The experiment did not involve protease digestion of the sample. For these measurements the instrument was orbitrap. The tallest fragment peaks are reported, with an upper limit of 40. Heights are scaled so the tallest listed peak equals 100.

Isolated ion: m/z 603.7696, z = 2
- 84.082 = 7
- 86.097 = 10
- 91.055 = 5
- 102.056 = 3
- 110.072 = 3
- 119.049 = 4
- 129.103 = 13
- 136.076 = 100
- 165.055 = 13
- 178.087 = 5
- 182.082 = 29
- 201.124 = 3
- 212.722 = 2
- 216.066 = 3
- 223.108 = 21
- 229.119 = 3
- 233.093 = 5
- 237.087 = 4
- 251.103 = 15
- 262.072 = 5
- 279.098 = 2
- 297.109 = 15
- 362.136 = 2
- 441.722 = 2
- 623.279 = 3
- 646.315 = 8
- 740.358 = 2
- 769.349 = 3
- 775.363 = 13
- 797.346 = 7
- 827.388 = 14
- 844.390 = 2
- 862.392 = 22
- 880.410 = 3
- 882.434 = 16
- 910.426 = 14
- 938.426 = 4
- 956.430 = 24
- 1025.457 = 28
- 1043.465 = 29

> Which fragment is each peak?
182.082 (y1+) | 297.109 (y2+) | 740.358 (y6+) | 827.388 (y7+) | 956.430 (y8+) | 1043.465 (y9+) | 251.103 (b2+) | 623.279 (b5+) | 797.346 (b7+) | 910.426 (b8+) | 1025.457 (b9+) | 279.098 (y2-H2O+) | 938.426 (y8-H2O+) | 233.093 (b2-H2O+) | 362.136 (b3-H2O+) | 223.108 (a2+) | 769.349 (a7+) | 882.434 (a8+) | 201.124 (int SL) | 229.119 (int LD) | 86.097 (immonium L/I) | 102.056 (immonium E) | 136.076 (immonium Y)

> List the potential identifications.
YSESRSSLDY
How sure: 0.99

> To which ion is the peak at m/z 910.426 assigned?
m/z 910.426 represents b8+, namely the first 8 residues (YSESRSSL), charge 1+.

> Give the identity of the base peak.
Identity of m/z 136.076: immonium Y - the immonium ion of tyrosine.

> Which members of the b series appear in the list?
b2, b5, b7, b8 and b9.

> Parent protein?
NK-tumor recognition protein (NKTR, P30414), residues 798 to 807.